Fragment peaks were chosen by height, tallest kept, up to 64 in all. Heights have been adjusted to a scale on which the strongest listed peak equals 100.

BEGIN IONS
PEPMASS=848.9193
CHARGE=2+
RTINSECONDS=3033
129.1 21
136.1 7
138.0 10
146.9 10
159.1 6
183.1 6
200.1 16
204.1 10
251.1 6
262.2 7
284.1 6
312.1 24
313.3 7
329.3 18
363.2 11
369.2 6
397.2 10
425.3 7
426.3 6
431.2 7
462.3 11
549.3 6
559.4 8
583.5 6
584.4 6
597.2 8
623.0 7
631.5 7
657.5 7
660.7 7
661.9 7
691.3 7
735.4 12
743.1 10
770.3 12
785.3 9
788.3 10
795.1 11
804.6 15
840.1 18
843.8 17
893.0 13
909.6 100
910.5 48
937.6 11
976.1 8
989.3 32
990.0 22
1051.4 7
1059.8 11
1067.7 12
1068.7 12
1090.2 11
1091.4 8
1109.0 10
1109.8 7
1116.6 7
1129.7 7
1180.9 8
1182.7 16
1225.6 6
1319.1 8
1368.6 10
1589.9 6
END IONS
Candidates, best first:
1. AQEWDGTPGPPVVTSR [confident]
PTMs: none; Formula: C74H113N21O25; Calculated mass: 1695.8216 Da; Mass error: +1.4 ppm; Share of listed intensity explained: 42%; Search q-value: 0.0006; Species: Mus musculus; Observed mass: 1695.824 Da; Residues whose order the peaks leave open: A1-Q2, G6-T7, P8-V12, S15-R16
Peak assignments: 159.1 Imm-W | 183.1 b(2)-NH3 | 200.1 b(2) | 262.2 y(2) | 312.1 b(3)-NH3 | 329.3 b(3) | 363.2 y(3) | 462.3 y(4) | 770.3 b(7)-H2O | 788.3 b(7) | 804.6 y(15)-H2O²⁺ | 840.1 precursor-H2O²⁺ | 909.6 y(9) | 910.5 y(9) isotope | 1067.7 y(11) | 1182.7 y(12)

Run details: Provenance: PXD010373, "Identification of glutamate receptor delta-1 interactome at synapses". The sample originates from Mus musculus. Recorded for this sample: strain: Swiss; material: brain synaptic membrane fraction; time: postnatal day 15; extract: immunoprecipitation, on-bead tryptic digest. enzyme=trypsin. Fragmentation was carried out by HCD, with Orbitrap Fusion Lumos as the instrument. Expect fragment mass errors of up to 0.5 m/z.